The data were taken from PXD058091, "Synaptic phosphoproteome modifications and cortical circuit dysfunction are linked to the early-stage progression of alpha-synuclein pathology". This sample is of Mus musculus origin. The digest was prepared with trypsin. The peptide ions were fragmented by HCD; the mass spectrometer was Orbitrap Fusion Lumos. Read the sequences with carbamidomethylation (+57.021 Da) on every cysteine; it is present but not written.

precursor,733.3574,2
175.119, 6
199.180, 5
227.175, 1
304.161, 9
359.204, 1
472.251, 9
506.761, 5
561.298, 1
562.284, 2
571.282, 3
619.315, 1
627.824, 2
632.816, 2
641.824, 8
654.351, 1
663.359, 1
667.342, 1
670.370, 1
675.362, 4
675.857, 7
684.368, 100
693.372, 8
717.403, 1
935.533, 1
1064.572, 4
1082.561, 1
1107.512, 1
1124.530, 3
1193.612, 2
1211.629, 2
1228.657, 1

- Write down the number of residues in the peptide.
  11 residues long.

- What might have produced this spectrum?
  IIES[Phospho]PERKEER
ID confidence: almost certain, 99%

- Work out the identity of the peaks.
  y1 at 175.119, a2 at 199.180, b2 at 227.175, y2 at 304.161, y5²⁺ at 359.204, y7²⁺ at 472.251, y8-H3PO4²⁺ at 506.761, y4 at 561.298, y9-H3PO4²⁺ at 571.282, y10-H3PO4²⁺ at 627.824, precursor-H3PO4²⁺ at 684.368, y5 at 717.403, b8-H3PO4 at 935.533, b9-H3PO4 at 1064.572, b10-H3PO4 at 1193.612

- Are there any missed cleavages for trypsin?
  n = 2; after R7 and K8.

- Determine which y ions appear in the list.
  y1, y2, y4, y5 and y7.